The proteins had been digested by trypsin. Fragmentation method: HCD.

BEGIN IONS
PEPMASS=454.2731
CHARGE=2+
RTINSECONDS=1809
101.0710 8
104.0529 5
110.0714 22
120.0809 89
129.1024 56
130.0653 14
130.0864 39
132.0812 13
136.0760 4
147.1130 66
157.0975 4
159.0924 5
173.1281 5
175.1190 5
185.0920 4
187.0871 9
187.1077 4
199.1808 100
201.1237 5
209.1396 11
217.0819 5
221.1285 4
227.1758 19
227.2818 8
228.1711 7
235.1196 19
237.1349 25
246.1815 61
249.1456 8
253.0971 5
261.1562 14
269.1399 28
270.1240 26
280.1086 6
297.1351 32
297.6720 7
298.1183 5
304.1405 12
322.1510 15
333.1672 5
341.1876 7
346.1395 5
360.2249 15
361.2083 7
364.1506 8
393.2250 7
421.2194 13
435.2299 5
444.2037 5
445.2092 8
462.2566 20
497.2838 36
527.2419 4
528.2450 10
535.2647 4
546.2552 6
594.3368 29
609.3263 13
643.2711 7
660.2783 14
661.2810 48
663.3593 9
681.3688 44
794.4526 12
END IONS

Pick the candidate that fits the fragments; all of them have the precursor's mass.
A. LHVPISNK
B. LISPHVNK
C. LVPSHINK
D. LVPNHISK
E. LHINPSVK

Option B, LISPHVNK. Matching b and y ions: 3 for A, 11 for B, 3 for C, 2 for D and 3 for E.

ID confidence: confident
Interpreted peaks: imm(H) = 110.0714 | y1-H2O = 129.1024 | y1-NH3 = 130.0864 | y1 = 147.1130 | a2 = 199.1808 | b2 = 227.1758 | y4++ = 249.1456 | y2 = 261.1562 | y5++ = 297.6720 | int SPH-H2O = 304.1405 | int SPH = 322.1510 | y6++ = 341.1876 | y3 = 360.2249 | int SPHV = 421.2194 | y4 = 497.2838 | y5 = 594.3368 | y6-H2O = 663.3593 | y6 = 681.3688 | y7 = 794.4526